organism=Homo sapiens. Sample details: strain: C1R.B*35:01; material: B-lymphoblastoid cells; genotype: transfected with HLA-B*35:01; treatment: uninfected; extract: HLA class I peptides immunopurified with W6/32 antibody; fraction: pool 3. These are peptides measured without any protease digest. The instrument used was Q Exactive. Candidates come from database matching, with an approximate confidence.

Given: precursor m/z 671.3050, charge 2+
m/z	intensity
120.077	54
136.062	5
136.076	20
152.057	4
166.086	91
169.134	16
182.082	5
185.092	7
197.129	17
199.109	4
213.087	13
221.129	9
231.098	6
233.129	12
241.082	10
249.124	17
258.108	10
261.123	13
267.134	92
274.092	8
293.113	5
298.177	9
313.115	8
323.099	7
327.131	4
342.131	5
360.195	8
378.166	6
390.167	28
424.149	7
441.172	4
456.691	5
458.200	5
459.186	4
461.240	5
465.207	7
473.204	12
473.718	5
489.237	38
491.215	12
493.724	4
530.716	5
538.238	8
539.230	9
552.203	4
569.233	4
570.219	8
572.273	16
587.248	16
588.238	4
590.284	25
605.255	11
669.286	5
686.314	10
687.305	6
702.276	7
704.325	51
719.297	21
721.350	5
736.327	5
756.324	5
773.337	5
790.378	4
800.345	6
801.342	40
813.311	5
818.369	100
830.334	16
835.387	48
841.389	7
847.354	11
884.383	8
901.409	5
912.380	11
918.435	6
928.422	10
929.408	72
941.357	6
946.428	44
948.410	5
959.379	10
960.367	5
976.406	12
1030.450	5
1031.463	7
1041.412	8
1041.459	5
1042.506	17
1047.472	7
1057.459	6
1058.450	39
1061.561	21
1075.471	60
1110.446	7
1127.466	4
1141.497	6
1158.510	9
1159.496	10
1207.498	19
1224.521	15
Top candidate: VPYETNNQETF
Confidence in the match: 80%
Other contenders: PVYETNNQETF (confidence 20%)
The peaks leave doubt about the order of one residue pair.
Precursor neutral mass: 1340.595 Da
Fragment annotation (best match):
- immonium Y, 136.076
- y1, 166.086
- a2, 169.134
- b2, 197.129
- int. ET-H2O, 213.087
- int. ET, 231.098
- int. PY-CO, 233.129
- y2-H2O, 249.124
- int. QE, 258.108
- int. PY, 261.123
- y2, 267.134
- int. YE, 293.113
- b3, 360.195
- y3-H2O, 378.166
- int. PYE, 390.167
- int. TNNQ, 458.200
- int. ETNN, 459.186
- a4, 461.240
- b4, 489.237
- int. PYET, 491.215
- b5-H2O, 572.273
- b5, 590.284
- int. PYETN, 605.255
- b6-H2O, 686.314
- b6-NH3, 687.305
- b6, 704.325
- int. PYETNN, 719.297
- a7, 790.378
- b7-NH3, 801.342
- b7, 818.369
- a8, 918.435
- b8-H2O, 928.422
- b8-NH3, 929.408
- b8, 946.428
- a9, 1047.472
- b9-H2O, 1057.459
- b9-NH3, 1058.450
- b9, 1075.471
- y9-H2O, 1127.466
- b10-H2O, 1158.510
- b10-NH3, 1159.496
- y10-H2O, 1224.521